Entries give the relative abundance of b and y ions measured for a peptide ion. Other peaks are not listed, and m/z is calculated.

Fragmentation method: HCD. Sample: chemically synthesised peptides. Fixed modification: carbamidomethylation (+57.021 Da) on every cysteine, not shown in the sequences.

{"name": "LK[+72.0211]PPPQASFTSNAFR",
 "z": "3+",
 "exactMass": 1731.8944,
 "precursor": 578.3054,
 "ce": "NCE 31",
 "peak_list": [[175.119,1000,"y1"],[206.134,28,"b3^2"],[254.137,94,"y4^2"],[254.660,51,"b4^2"],[297.653,9,"y5^2"],[314.207,173,"b2"],[322.187,32,"y2"],[367.216,188,"b6^2"],[393.224,72,"y3"],[402.734,13,"b7^2"],[507.267,140,"y4"],[508.313,256,"b4"],[570.308,523,"b10^2"],[594.299,150,"y5"],[605.366,167,"b5"],[661.828,60,"y12^2"],[695.347,254,"y6"],[706.364,13,"b13^2"],[733.424,47,"b6"],[804.461,54,"b7"],[810.412,34,"y14^2"],[842.416,92,"y7"],[891.493,41,"b8"],[929.448,112,"y8"],[1000.485,140,"y9"],[1038.562,6,"b9"],[1225.596,75,"y11"]]}

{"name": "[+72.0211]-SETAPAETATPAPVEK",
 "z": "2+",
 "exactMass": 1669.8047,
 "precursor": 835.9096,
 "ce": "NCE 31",
 "peak_list": [[147.113,148,"y1"],[160.060,54,"b1"],[276.155,224,"y2"],[289.103,228,"b2"],[375.224,21,"y3"],[390.151,309,"b3"],[461.188,127,"b4"],[472.277,412,"y4"],[543.314,59,"y5"],[558.241,34,"b5"],[605.819,330,"y12^2"],[629.278,12,"b6"],[640.366,726,"y6"],[641.338,13,"y13^2"],[741.414,350,"y7"],[812.451,149,"y8"],[913.499,255,"y9"],[1031.453,4,"b10"],[1042.542,169,"y10"],[1113.579,135,"y11"],[1199.543,15,"b12"],[1210.631,1000,"y12"],[1281.668,34,"y13"],[1382.716,36,"y14"]]}

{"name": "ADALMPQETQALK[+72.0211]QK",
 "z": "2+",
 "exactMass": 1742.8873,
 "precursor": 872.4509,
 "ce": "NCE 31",
 "peak_list": [[147.113,63,"y1"],[187.071,90,"b2"],[258.108,900,"b3"],[275.171,88,"y2"],[371.193,469,"b4"],[444.761,6,"y7^2"],[475.287,192,"y3"],[502.233,102,"b5"],[573.312,12,"y9^2"],[588.372,149,"y4"],[621.838,479,"y10^2"],[659.409,121,"y5"],[687.358,94,"y11^2"],[735.369,7,"b13^2"],[787.467,56,"y6"],[799.398,1,"b14^2"],[856.387,24,"b8"],[888.515,126,"y7"],[957.435,3,"b9"],[1017.557,137,"y8"],[1145.616,44,"y9"],[1156.530,4,"b11"],[1242.669,1000,"y10"],[1373.709,93,"y11"],[1486.793,5,"y12"]]}

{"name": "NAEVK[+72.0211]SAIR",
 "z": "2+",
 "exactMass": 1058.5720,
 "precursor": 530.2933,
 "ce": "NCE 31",
 "peak_list": [[175.119,207,"y1"],[186.087,1000,"b2"],[288.203,87,"y2"],[315.130,31,"b3"],[359.240,35,"y3"],[386.695,18,"b7^2"],[414.198,92,"b4"],[443.237,29,"b8^2"],[446.272,226,"y4"],[614.314,4,"b5"],[646.388,847,"y5"],[701.346,2,"b6"],[874.499,389,"y7"]]}

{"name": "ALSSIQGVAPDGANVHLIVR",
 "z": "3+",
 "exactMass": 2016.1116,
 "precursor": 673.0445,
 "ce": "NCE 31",
 "peak_list": [[175.119,394,"y1"],[185.128,491,"b2"],[272.160,177,"b3"],[274.187,98,"y2"],[319.211,2,"y5^2"],[359.193,171,"b4"],[368.745,4,"y6^2"],[387.271,129,"y3"],[425.767,17,"y7^2"],[489.796,178,"y9^2"],[500.355,162,"y4"],[547.309,57,"y10^2"],[595.836,1000,"y11^2"],[631.354,545,"y12^2"],[637.414,302,"y5"],[709.399,211,"y14^2"],[736.483,52,"y6"],[773.428,81,"y15^2"],[829.970,14,"y16^2"],[850.526,106,"y7"],[872.473,25,"b18^2"],[873.487,31,"y17^2"],[917.003,5,"y18^2"],[921.563,35,"y8"],[978.584,133,"y9"],[1093.611,133,"y10"],[1190.664,462,"y11"],[1261.701,109,"y12"],[1360.770,17,"y13"],[1417.791,36,"y14"],[1545.850,2,"y15"]]}

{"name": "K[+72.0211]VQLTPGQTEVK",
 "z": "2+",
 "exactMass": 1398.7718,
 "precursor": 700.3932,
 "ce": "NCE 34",
 "peak_list": [[147.113,116,"y1"],[246.181,52,"y2"],[300.192,316,"b2"],[375.224,27,"y3"],[379.706,74,"y7^2"],[428.250,322,"b3"],[476.271,72,"y4"],[541.334,62,"b4"],[642.382,47,"b5"],[661.352,66,"y6"],[758.404,1000,"y7"],[859.452,404,"y8"],[972.536,268,"y9"],[1100.595,264,"y10"],[1199.663,69,"y11"]]}